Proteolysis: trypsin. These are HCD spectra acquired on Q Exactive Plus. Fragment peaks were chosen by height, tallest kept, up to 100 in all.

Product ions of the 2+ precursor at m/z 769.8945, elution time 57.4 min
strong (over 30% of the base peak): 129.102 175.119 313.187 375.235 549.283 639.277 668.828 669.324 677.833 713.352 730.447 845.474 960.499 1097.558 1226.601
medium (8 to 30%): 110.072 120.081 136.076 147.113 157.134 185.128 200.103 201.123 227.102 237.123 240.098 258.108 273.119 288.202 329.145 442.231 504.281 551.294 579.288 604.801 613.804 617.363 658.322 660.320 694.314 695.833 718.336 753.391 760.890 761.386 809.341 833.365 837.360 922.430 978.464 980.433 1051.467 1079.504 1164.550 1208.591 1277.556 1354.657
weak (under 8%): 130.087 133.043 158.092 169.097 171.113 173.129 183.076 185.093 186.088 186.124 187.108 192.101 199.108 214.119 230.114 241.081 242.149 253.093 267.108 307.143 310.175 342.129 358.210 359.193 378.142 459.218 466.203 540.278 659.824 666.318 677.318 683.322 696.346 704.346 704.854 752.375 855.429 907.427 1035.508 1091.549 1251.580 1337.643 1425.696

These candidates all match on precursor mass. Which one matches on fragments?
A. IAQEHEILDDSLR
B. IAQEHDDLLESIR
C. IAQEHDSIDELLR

B, i.e. IAQEHDDLLESIR.

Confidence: very high
Fragment ions: immonium H at 110.072, a2 at 157.134, y1-NH3 at 158.092, int(SI-CO) at 173.129, y1 at 175.119, b2 at 185.128, int(AQ) at 200.103, int(SI) at 201.123, int(QE-CO) at 230.114, int(QE-H2O) at 240.098, int(HD) at 253.093, int(QE) at 258.108, int(EH) at 267.108, y2 at 288.202, b3 at 313.187, int(AQE) at 329.145, y3-NH3 at 358.210, y3 at 375.235, b4 at 442.231, int(AQEH) at 466.203, y4 at 504.281, y9-H2O 2+ at 540.278, y9 2+ at 549.283, a5 at 551.294, b5 at 579.288, y10-H2O 2+ at 604.801, y10 2+ at 613.804, y5 at 617.363, a6 at 666.318, y11-H2O 2+ at 668.828, y11-NH3 2+ at 669.324, y11 2+ at 677.833, b6 at 694.314, y12-H2O 2+ at 704.346, y12-H2O 2+ 13C at 704.854, y12 2+ at 713.352, y6 at 730.447, p-H2O 2+ at 760.890, p-NH3 2+ at 761.386, b7 at 809.341, y7 at 845.474, b8 at 922.430, y8 at 960.499, b9 at 1035.508, y9 at 1097.558, b10 at 1164.550, y10-H2O at 1208.591, y10 at 1226.601, b11 at 1251.580, y11-NH3 at 1337.643, y11 at 1354.657, y12 at 1425.696